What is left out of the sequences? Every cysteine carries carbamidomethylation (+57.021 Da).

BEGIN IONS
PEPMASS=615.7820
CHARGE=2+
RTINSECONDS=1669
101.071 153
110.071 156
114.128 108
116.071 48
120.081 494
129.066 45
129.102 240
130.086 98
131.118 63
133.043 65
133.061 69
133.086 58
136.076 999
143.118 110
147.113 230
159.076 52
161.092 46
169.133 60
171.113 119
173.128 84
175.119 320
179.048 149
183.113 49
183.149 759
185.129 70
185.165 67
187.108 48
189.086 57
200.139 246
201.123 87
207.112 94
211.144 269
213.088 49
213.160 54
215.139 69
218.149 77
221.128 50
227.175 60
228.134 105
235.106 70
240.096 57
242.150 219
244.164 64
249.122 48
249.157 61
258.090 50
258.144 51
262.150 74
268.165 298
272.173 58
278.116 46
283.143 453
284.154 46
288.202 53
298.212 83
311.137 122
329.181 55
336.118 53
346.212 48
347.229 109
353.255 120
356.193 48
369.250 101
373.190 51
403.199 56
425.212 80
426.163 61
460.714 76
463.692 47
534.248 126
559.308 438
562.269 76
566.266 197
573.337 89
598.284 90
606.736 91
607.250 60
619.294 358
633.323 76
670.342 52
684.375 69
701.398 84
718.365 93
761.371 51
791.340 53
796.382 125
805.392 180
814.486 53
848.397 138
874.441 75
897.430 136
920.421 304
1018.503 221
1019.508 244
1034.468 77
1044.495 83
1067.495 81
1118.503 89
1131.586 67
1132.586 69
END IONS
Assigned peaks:
y1 +R: 175.119
y2 +S: 262.150
y5 +DEI: 619.294
y8 +VDS: 920.421
y8 2+: 460.714
y9 +F: 1067.495
y9 2+: 534.248
b2 +YF: 311.137
a2: 283.143
F immonium: 120.081
Y immonium: 136.076
Rank 1: YFVDSDEISR, likely or YFDVSDEISR, long shot
Two adjacent residues could be the other way round.

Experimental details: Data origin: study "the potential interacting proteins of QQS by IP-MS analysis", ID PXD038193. The sample is from Arabidopsis thaliana. Sample details: material: anthers; time: flower stage 12-15; genotype: QQS overexpression (35S:QQS-GFP); extract: anti-GFP immunoprecipitation. Digestion protease: trypsin. Tandem mass spectra were obtained on LTQ by means of HCD fragmentation.